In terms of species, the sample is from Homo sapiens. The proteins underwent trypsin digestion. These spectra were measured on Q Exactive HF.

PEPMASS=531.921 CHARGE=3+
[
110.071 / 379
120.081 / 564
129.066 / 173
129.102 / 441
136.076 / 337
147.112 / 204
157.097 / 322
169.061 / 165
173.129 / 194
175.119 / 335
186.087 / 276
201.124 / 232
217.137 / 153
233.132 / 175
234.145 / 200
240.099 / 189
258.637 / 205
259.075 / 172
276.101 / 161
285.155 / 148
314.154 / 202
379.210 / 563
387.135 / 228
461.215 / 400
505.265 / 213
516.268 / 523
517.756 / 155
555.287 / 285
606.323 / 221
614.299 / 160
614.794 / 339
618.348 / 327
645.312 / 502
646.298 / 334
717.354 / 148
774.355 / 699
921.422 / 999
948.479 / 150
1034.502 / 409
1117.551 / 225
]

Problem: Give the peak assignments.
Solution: 175.119 y(1); 379.210 y(3); 516.268 y(4); 258.637 y(4)++; 645.312 y(5); 774.355 y(6); 921.422 y(7); 461.215 y(7)++; 1034.502 y(8); 517.756 y(8)++; 157.097 b(2); 285.155 b(3); 314.154 y(5)-H2O++; 646.298 y(10)-H2O++; 129.102 a(2); 186.087 int(GQ); 276.101 int(QM(+15.99)); 110.071 Imm-H; 120.081 Imm-F

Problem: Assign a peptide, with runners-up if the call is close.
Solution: VGQQM(+15.99)IFEEHGFR, probability 0.99

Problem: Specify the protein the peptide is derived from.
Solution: Fibronectin (FN1, P02751), residues 2137 to 2149.